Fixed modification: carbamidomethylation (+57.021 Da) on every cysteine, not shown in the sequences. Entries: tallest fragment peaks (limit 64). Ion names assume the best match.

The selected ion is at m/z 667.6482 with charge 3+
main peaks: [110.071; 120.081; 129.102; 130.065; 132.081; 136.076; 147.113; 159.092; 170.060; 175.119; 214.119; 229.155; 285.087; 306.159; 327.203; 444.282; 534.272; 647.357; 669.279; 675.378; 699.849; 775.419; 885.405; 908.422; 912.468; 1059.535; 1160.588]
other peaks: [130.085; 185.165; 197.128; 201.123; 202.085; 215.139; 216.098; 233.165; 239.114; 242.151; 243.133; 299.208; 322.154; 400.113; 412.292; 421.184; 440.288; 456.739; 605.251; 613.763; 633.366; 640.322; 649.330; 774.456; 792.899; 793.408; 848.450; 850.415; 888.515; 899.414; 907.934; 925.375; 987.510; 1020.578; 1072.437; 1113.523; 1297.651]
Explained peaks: 110.071 is immonium H | 120.081 is immonium F | 159.092 is immonium W | 175.119 is y1 | 201.123 is internal VT | 239.114 is internal TH | 242.151 is internal QL | 306.159 is y2 | 421.184 is y3 | 456.739 is y7^2 | 534.272 is y4 | 613.763 is b10^2 | 640.322 is y10-H2O^2 | 647.357 is y5 | 649.330 is y10^2 | 669.279 is b11-NH3^2 | 699.849 is y11^2 | 775.419 is y6 | 792.899 is y13^2 | 850.415 is y14^2 | 899.414 is y15-NH3^2 | 907.934 is y15^2 | 912.468 is y7 | 1059.535 is y8 | 1160.588 is y9 | 1297.651 is y10
Interpretation: WDDSVTHTFHQLLDMR
Est. probability: 0.99
Calculated monoisotopic mass: 1999.9210 Da | Error: +0.9 ppm | Bond coverage: 14 of 15 | Species: Mus musculus | Residues whose order the peaks leave open: S4-V5

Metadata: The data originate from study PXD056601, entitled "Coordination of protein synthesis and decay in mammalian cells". The specimen is from Mus musculus. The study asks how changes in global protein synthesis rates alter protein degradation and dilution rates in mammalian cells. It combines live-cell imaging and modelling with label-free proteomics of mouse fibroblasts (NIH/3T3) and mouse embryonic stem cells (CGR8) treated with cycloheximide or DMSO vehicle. The digestion used trypsin. Peptides were fragmented with HCD and the spectra were recorded on Orbitrap Exploris 480.